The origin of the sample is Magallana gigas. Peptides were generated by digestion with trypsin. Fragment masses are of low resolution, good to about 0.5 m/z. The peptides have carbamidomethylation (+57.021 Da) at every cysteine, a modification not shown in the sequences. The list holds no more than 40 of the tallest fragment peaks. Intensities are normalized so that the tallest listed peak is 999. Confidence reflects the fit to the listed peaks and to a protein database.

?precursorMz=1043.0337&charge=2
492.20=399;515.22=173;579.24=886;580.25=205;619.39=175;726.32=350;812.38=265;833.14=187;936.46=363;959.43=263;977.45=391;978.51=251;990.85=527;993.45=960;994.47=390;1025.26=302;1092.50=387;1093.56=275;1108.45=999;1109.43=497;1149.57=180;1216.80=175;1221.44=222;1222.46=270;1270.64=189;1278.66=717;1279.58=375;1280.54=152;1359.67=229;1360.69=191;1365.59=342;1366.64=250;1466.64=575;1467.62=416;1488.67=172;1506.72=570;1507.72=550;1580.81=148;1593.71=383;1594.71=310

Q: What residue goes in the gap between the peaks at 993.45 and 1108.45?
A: A gap of 115.00 fits aspartate (D), residue mass 115.03.

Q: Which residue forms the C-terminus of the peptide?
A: Lysine (K)

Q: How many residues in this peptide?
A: 20 residues.

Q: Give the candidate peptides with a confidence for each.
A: SGLTFITSGIDGPLFSPTM[+15.9949]K
Certainty: confident, 99%
Other possibilities: -

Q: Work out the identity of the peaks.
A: 1108.45 = y10, 993.45 = y9, 579.24 = y5, 1278.66 = y12, 1466.64 = y14, 1506.72 = b15, 1507.72 = b15+i, 1109.43 = y10+i, 1467.62 = y14+i, 492.20 = y4, 977.45 = b10, 994.47 = y9+i, 1092.50 = b11, 1593.71 = b16, 1279.58 = y12+i, 936.46 = y8, 726.32 = y6, 1365.59 = y13, 1594.71 = b16+i, 1093.56 = b11+i, 959.43 = b10-18, 978.51 = b10+i, 1366.64 = y13+i, 1359.67 = b14, 1221.44 = y11, 580.25 = y5+i, 1360.69 = b14+i, 1149.57 = b12, 619.39 = b6, 1488.67 = b15-18

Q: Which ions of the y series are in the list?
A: y4, y5, y6, y8, y9, y10, y11, y12, y13 and y14.